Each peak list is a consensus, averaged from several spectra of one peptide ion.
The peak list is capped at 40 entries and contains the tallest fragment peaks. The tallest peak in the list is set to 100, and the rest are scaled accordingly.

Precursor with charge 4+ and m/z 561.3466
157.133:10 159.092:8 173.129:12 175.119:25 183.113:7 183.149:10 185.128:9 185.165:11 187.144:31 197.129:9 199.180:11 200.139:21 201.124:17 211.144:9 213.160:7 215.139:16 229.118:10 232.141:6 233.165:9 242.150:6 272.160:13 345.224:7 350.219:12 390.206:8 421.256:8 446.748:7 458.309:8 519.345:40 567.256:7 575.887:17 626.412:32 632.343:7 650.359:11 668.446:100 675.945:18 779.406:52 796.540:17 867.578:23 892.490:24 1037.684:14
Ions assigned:
175.12: y1+
232.14: y2+
345.22: y3+
458.31: y4+
668.45: y6+
796.54: y7+
867.58: y8+
1037.68: y10+
519.35: y10++
575.89: y11++
626.41: y12++
675.95: y13++
213.16: b2+
350.22: b3+
421.26: b4+
650.36: b6+
779.41: b7+
390.21: b7++
892.49: b8+
446.75: b8++
185.17: a2+
157.13: internal LA-CO
173.13: internal VT-CO
183.11: internal VT-H2O
183.15: internal PI-CO
185.13: internal LA
187.14: internal TL-CO
197.13: internal TL-H2O
200.14: internal AK
201.12: internal VT
211.14: internal PI
215.14: internal TL
242.15: internal GLA
272.16: internal TLG
Proposed peptides:
* VLHATQELVTLGLAKPILIGR (confidence 0.99)
Modified residues: none
Formula: C103H180N28O27
Theoretical neutral mass: 2241.3573 Da
Order not shown by the fragments: V1-L2, T5-Q6, G12-L13, P16-I17

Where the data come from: Species: Escherichia coli. Frag. method: HCD.